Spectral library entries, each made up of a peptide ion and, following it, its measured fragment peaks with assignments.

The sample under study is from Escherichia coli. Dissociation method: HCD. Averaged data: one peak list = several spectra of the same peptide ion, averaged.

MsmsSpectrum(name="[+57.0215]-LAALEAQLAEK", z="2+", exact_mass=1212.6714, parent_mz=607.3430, mz_values=[84.046, 84.082, 86.098, 87.056, 101.072, 102.056, 110.073, 120.082, 129.104, 130.088, 136.077, 143.119, 147.114, 158.094, 175.121, 197.130, 214.157, 242.152, 252.101, 257.164, 268.167, 270.111, 272.174, 305.183, 313.191, 347.195, 365.185, 383.195, 460.282, 514.299, 613.370, 659.372, 661.361, 742.414, 788.420, 813.454, 901.500, 926.533, 972.543, 1043.582], intensity_values=[12.7, 10.8, 60.7, 8.6, 8.5, 10.3, 21.3, 68.2, 18.2, 6.0, 15.2, 100.0, 11.2, 5.3, 12.5, 5.9, 64.1, 34.4, 15.8, 7.6, 5.8, 15.9, 28.2, 7.0, 18.8, 5.8, 9.7, 5.9, 5.2, 7.8, 8.4, 9.5, 9.9, 14.4, 12.0, 19.2, 11.0, 9.1, 22.5, 10.7], ion=["imm. E-H2O", "imm. K-NH3", "imm. L/I", "", "imm. Q", "imm. E", "", "", "y1-H2O", "y1-NH3", "", "a1", "y1", "", "", "", "a2", "b2", "", "", "", "", "", "", "b3", "y3", "", "", "y4", "", "", "y6", "", "", "y7", "", "y8", "", "y9", "y10"])
Certainty: very high, 99%